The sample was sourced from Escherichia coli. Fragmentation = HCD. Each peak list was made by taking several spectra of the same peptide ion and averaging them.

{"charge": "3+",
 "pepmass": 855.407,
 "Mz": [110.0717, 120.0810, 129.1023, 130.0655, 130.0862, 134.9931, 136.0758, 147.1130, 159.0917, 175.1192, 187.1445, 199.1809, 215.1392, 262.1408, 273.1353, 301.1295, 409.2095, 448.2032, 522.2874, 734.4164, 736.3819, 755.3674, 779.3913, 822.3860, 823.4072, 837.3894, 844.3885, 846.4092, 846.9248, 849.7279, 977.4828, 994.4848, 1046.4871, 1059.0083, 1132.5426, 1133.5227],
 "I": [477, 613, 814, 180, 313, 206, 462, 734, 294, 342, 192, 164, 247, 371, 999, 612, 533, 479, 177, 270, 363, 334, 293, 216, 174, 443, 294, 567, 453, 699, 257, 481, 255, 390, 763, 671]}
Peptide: NWFEKESGDISNHQIEQIFDK (0.99)
PTMs: none; Calculated monoisotopic mass: 2563.1979 Da; Share of listed intensity explained: 64%; Bond coverage: 9 of 20; Residues whose order the peaks leave open: N1-W2, K5-D9, I10-I15, E16-Q17
Fragment ions: immonium H (110.0717), immonium F (120.0810), y1-H2O (129.1023), y1-NH3 (130.0862), y1 (147.1130), immonium W (159.0917), y2 (262.1408), a2 (273.1353), b2 (301.1295), y3 (409.2095), b3 (448.2032), y4 (522.2874), y12++ (736.3819), y19+++ (755.3674), y6 (779.3913), prec-NH3+++ (849.7279), y17++ (994.4848), y18++ (1059.0083), y19++ (1132.5426)